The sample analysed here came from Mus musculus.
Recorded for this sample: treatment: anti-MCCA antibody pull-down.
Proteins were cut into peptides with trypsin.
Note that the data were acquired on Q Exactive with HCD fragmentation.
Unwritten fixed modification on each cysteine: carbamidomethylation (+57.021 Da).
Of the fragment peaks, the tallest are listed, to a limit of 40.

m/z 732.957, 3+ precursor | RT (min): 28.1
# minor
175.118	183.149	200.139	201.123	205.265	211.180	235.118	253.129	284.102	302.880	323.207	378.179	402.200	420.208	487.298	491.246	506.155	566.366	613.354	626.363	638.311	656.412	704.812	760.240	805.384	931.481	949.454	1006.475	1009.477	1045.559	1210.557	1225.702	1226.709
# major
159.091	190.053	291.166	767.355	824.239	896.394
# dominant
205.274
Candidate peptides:
1) [+42.0106]-M[+15.9949]EDM[+15.9949]NEYSNIEEFAEGSK (0.99)
Molecular formula: C90H133N21O39S2
Monoisotopic mass: 2195.8511 Da
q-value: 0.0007
Protein match: Heterogeneous nuclear ribonucleoprotein D-like (Hnrnpdl, Q9Z130)
Location: 1-18
Protein's organism: Mus musculus
Neutral mass: 2195.849 Da
Order not shown by the fragments: E2-E6, S8-N9, G16-K18
Peak labels: 291.166 = y3 | 420.208 = y4 | 491.246 = y5 | 638.311 = y6 | 767.355 = y7 | 896.394 = y8 | 1009.477 = y9 | 1210.557 = y11 | 190.053 = b1 | 824.239 = b6 | 402.200 = y4-H2O | 760.240 = b6-CH4SO | 506.155 = int EDM[+15.9949]N